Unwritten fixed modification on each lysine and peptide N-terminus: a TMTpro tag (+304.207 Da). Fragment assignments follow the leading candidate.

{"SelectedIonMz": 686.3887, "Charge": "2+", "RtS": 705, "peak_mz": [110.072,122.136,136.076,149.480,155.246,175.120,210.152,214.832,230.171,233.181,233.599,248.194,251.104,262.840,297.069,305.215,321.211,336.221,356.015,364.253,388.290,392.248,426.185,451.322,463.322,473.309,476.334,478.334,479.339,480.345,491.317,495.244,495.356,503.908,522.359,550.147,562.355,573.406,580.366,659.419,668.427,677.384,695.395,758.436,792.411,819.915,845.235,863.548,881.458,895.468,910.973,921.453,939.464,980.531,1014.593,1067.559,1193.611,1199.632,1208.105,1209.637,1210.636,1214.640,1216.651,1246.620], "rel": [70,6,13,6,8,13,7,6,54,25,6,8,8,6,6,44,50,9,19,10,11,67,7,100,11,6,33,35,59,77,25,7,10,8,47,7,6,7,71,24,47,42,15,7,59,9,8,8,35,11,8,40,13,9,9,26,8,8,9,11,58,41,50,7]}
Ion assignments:
- 451.322: y1
- 580.366: y2
- 695.395: y3
- 881.458: y5
- 980.531: y6
- 392.248: b1
- 491.317: b2
- 677.384: b4
- 792.411: b5
- 921.453: b6
- 562.355: y2-H2O
- 473.309: b2-H2O
- 364.253: a1
- 463.322: a2
- 305.215: intact tag
Call: SVGEDEK 98%
Elemental formula: C46[13C]14H100N10[15N]4O21; Error: +6.6 ppm; Organism: Mus musculus; Neutral mass: 1370.763 Da; Order not shown by the fragments: G3-E4

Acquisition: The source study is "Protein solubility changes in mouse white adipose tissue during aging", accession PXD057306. Sample origin: Mus musculus. Recorded for this sample: run type: fraction series; material: white adipose tissue; fraction: basic pH reverse phase fraction 12. Protease for the digest: trypsin. Instrument used: Q Exactive HF. Fragmentation used: HCD.